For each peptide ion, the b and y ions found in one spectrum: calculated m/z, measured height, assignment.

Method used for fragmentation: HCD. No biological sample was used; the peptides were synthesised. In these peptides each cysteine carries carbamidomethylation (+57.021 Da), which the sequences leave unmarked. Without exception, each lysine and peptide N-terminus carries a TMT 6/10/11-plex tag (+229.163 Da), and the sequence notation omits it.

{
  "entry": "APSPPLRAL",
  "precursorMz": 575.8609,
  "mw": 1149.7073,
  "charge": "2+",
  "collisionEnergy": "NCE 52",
  "mzs": [850.515, 753.462, 666.430, 569.377, 485.292, 472.324, 398.260, 359.240, 333.719, 301.207, 203.139, 132.102],
  "intensities": [5, 2, 11, 9, 100, 2, 9, 8, 1, 61, 4, 6],
  "ann": ["y8+", "y7+", "y6+", "y5+", "b3+", "y4+", "b2+", "y3+", "y6++", "b1+", "y2+", "y1+"]
}

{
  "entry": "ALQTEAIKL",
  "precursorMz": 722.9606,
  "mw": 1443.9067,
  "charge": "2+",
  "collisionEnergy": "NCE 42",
  "mzs": [1144.714, 1031.630, 956.561, 903.571, 843.477, 802.524, 772.440, 673.481, 657.413, 643.398, 602.444, 542.350, 489.360, 414.291, 301.207],
  "intensities": [5, 6, 11, 9, 27, 7, 28, 14, 5, 13, 13, 28, 37, 42, 100],
  "ann": ["y8+", "y7+", "b7+", "y6+", "b6+", "y5+", "b5+", "y4+", "b8++", "b4+", "y3+", "b3+", "y2+", "b2+", "b1+"]
}

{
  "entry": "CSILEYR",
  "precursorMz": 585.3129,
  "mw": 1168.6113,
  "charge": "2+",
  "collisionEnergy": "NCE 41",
  "mzs": [995.507, 832.444, 780.425, 703.401, 693.393, 590.317, 477.233, 467.225, 390.201, 338.182, 175.119],
  "intensities": [12, 35, 13, 45, 7, 74, 53, 5, 23, 100, 71],
  "ann": ["b6+", "b5+", "y6+", "b4+", "y5+", "b3+", "b2+", "y3+", "b1+", "y2+", "y1+"]
}

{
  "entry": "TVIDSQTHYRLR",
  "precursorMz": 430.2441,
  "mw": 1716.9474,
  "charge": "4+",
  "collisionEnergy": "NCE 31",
  "mzs": [745.429, 744.426, 658.397, 644.841, 607.367, 588.299, 543.370, 530.786, 487.270, 444.304, 430.286, 423.241, 372.717, 331.218, 304.187, 288.203, 175.119],
  "intensities": [1, 2, 10, 5, 3, 68, 10, 50, 10, 1, 100, 16, 5, 33, 2, 2, 9],
  "ann": ["b5+", "y5+", "b4+", "y10++", "y4+", "y9++", "b3+", "y8++", "y7++", "y3+", "b2+", "y6++", "y5++", "b1+", "y4++", "y2+", "y1+"]
}

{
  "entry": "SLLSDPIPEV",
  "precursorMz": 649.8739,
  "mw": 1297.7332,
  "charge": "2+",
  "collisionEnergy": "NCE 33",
  "mzs": [955.566, 842.482, 745.429, 630.402, 543.370, 430.286, 344.182, 317.202, 247.129, 118.086],
  "intensities": [66, 22, 45, 7, 9, 5, 100, 2, 6, 2],
  "ann": ["b7+", "b6+", "b5+", "b4+", "b3+", "b2+", "y3+", "b1+", "y2+", "y1+"]
}

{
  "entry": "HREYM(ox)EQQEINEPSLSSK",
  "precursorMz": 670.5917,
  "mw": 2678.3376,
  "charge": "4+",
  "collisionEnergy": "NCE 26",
  "mzs": [1090.594, 1065.510, 1008.968, 916.925, 852.404, 847.509, 795.383, 750.456, 739.686, 738.841, 674.319, 663.424, 611.619, 610.290, 568.605, 550.340, 546.261, 530.591, 492.896, 463.308, 424.258, 376.276, 332.216],
  "intensities": [1, 2, 14, 100, 36, 26, 36, 11, 3, 34, 8, 12, 23, 4, 3, 55, 1, 2, 6, 22, 32, 9, 1],
  "ann": ["y8+", "b15++", "b14++", "b12++", "b11++", "y6+", "b10++", "y5+", "b16+++", "b9++", "b8++", "y4+", "b12+++", "b7++", "b11+++", "y3+", "b6++", "b10+++", "b9+++", "y2+", "y6++", "y1+", "y4++"]
}

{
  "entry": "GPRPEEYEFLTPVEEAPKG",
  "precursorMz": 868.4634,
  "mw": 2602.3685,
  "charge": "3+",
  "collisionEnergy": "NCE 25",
  "mzs": [1548.790, 1447.742, 1334.658, 1187.589, 1156.641, 1055.593, 1037.520, 1002.002, 958.541, 937.480, 872.959, 859.472, 823.425, 774.898, 730.430, 724.375, 667.833, 601.387, 594.298, 578.824, 530.350, 529.777, 528.300, 448.245, 433.297, 383.724, 301.197, 265.679],
  "intensities": [12, 4, 2, 1, 6, 50, 21, 15, 5, 12, 14, 25, 3, 100, 15, 38, 14, 19, 7, 11, 53, 1, 47, 2, 1, 1, 2, 5],
  "ann": ["b11+", "b10+", "b9+", "b8+", "y9+", "y8+", "b16++", "b15++", "y7+", "b14++", "b13++", "y6+", "b12++", "b11++", "y5+", "b10++", "b9++", "y4+", "b8++", "y9++", "y3+", "b7++", "y8++", "b6++", "y2+", "b5++", "y4++", "y3++"]
}

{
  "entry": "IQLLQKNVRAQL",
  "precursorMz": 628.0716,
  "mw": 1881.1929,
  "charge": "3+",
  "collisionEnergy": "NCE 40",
  "mzs": [1411.895, 1298.811, 1185.727, 1057.668, 825.540, 770.480, 706.451, 700.410, 698.458, 697.481, 649.909, 648.924, 593.367, 591.902, 586.367, 584.397, 529.338, 487.299, 471.313, 343.254, 260.160, 132.102],
  "intensities": [6, 8, 17, 8, 17, 46, 19, 17, 33, 40, 34, 54, 19, 32, 12, 99, 6, 17, 100, 83, 5, 8],
  "ann": ["y10+", "y9+", "y8+", "y7+", "b5+", "y11++", "y10++", "y6+", "b8++", "b4+", "y9++", "b7++", "y8++", "b6++", "y5+", "b3+", "y7++", "y4+", "b2+", "b1+", "y2+", "y1+"]
}